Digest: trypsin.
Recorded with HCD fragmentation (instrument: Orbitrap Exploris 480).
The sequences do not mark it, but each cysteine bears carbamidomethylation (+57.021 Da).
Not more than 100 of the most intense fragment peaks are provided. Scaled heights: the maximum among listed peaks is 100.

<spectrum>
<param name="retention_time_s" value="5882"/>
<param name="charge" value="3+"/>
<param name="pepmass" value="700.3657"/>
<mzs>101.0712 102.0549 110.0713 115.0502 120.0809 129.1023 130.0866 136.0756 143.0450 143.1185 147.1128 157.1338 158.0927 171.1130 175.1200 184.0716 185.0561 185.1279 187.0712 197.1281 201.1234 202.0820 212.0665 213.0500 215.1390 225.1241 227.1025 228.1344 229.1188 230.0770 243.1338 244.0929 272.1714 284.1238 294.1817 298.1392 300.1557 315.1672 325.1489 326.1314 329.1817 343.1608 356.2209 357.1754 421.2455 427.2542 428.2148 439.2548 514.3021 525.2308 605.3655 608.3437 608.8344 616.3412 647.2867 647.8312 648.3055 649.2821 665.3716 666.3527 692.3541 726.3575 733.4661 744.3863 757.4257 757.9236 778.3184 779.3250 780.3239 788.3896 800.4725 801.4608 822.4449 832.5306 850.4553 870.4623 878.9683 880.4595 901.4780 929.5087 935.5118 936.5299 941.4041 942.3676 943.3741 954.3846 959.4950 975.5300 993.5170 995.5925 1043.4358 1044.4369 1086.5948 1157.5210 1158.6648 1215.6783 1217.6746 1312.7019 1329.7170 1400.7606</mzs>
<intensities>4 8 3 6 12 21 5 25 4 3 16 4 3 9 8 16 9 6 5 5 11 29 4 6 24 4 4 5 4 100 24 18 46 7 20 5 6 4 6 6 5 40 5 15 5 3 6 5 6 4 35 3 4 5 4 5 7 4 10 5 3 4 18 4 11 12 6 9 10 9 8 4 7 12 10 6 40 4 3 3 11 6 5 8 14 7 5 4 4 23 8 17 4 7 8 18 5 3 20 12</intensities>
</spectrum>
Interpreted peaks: [(147.1128, "y1 +K"), (294.1817, "y2 +F"), (605.3655, "y5 +PTI"), (733.4661, "y6 +K"), (832.5306, "y7 +V"), (995.5925, "y8 +Y"), (1158.6648, "y9 +Y"), (1215.6783, "y10 +G"), (608.3437, "y10^2"), (1329.7170, "y11 +N"), (665.3716, "y11^2"), (1400.7606, "y12 +A"), (757.4257, "y13^2 +L"), (850.4553, "y15^2 +GE"), (878.9683, "y16^2 +G"), (935.5118, "y17^2 +L"), (230.0770, "b2 +ND"), (343.1608, "b3 +L"), (129.1023, "y1-H2O"), (130.0866, "y1-NH3"), (1312.7019, "y11-NH3"), (870.4623, "y16-NH3^2"), (212.0665, "b2-H2O"), (213.0500, "b2-NH3"), (325.1489, "b3-H2O"), (326.1314, "b3-NH3"), (202.0820, "a2"), (315.1672, "a3"), (115.0502, "int(GG)"), (143.1185, "int(LG-CO)"), (157.1338, "int(LA-CO)"), (171.1130, "int(LG)"), (185.1279, "int(LA)"), (187.0712, "int(GE)"), (197.1281, "int(TI-H2O)"), (201.1234, "int(DL-CO)"), (215.1390, "int(TI)"), (225.1241, "int(EL-H2O)"), (228.1344, "int(LGG)"), (229.1188, "int(DL)"), (243.1338, "int(EL)"), (244.0929, "int(GGE)"), (300.1557, "int(GEL)"), (357.1754, "int(LGGE)"), (428.2148, "int(ELAN)"), (102.0549, "Imm-E"), (120.0809, "Imm-F"), (136.0756, "Imm-Y"), (757.9236, "y13^2 iso1")]
Possible identities: {"NDLGGELANGYYVKPTIFK": "confident, 99%"}
Mods: none
Formula: C97H147N23O29
Theoretical neutral mass: 2098.0735 Da
Matched intensity: 67%
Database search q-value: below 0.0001
Measured neutral mass: 2098.075 Da
Order taken from the database: N1-D2, G5-E6, P15-I17